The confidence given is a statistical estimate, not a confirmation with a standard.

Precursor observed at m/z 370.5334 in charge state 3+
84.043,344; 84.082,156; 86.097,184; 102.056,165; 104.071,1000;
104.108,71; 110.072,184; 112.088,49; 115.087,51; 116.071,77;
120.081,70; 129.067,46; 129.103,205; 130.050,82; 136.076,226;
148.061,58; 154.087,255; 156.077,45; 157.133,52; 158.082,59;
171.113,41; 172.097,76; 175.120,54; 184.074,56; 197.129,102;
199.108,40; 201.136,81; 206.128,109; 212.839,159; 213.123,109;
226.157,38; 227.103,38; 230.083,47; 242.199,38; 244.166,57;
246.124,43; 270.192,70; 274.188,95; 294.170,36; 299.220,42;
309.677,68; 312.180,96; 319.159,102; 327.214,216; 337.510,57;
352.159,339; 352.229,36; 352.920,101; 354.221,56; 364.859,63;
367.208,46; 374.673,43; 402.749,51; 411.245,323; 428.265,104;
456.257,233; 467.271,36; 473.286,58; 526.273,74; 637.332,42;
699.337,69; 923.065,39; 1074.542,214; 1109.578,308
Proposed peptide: RIGEQDHRV
Conf.: 99%
Molecular formula: C45H76N18O15 | Calculated mass: 1108.5738 Da | Mass error: +4.2 ppm | Bond coverage: 6 of 8 | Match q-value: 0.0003 | Protein: BCL2/adenovirus E1B 19 kDa protein-interacting protein 2 (BNIP2, Q12982) | Location: 134-142 | Taxon: Homo sapiens | Precursor neutral mass: 1108.578 Da | Residues whose order the peaks leave open: R1-I2, R8-V9
Explained peaks: 84.043 (imm E-H2O) | 411.245 (y3) | 1109.578 (precursor) | 456.257 (b4) | 327.214 (b3) | 86.097 (imm L/I) | 110.072 (imm H) | 102.056 (imm E) | 206.128 (y3^2) | 428.265 (a4) | 319.159 (y5-NH3^2) | 274.188 (y2) | 526.273 (y4) | 270.192 (b2) | 699.337 (b6) | 364.859 (precursor-NH3^3) | 112.088 (imm R-NH3) | 299.220 (a3) | 242.199 (a2)

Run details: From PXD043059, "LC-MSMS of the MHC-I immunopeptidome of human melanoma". Sampled organism(s): Homo sapiens. Sample conditions: extract: MHC class I immunoprecipitated peptides. These peptides were analyzed without prior protease digestion. Spectra from orbitrap.